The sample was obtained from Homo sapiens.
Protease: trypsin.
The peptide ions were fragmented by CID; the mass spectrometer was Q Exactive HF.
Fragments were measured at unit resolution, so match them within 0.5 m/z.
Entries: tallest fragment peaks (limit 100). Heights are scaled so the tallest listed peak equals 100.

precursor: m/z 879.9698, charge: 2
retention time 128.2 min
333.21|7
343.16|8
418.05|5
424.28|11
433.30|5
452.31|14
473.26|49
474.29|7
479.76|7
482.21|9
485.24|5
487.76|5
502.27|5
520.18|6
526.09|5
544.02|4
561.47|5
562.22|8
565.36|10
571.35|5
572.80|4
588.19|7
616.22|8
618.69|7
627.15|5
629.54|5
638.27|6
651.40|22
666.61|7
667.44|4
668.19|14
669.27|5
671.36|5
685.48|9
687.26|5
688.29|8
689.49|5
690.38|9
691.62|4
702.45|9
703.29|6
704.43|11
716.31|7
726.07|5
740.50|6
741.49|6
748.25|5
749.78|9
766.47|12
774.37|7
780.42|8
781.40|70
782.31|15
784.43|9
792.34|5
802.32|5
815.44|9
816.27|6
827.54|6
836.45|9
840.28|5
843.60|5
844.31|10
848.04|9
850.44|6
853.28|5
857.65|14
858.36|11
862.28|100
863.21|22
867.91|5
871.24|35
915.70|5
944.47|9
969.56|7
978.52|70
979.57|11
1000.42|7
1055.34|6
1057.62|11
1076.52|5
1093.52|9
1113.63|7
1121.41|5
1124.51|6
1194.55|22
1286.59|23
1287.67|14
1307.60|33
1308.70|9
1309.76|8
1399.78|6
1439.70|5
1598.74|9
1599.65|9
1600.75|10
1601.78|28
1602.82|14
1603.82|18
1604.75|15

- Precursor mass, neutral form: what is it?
  The value is 1757.925 Da, the product of (m/z − 1.00728) and 2.

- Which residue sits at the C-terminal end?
  Arginine (R)

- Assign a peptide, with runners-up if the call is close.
  [+304.2071]-FLTDYLNDLQGR - 0.99

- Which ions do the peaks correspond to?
  y4 473.26
y5 +D 588.19
y6 +N 702.45
y7 +L 815.44
y8 +Y 978.52
y9 +D 1093.52
y10 +T 1194.55
y11 +L 1307.60
b1 +[+304.2071]-F 452.31
b2 +L 565.36
b4 +TD 781.40
b5 +Y 944.47
b6 +L 1057.62
b8 +ND 1286.59
b9 +L 1399.78
y5-NH3 571.35
y9-NH3 1076.52
a1 424.28
precursor-H2O(2+) 871.24
y4 iso1 474.29
b4 iso1 782.31
y7 iso1 816.27
y8 iso1 979.57
b8 iso1 1287.67
y11 iso1 1308.70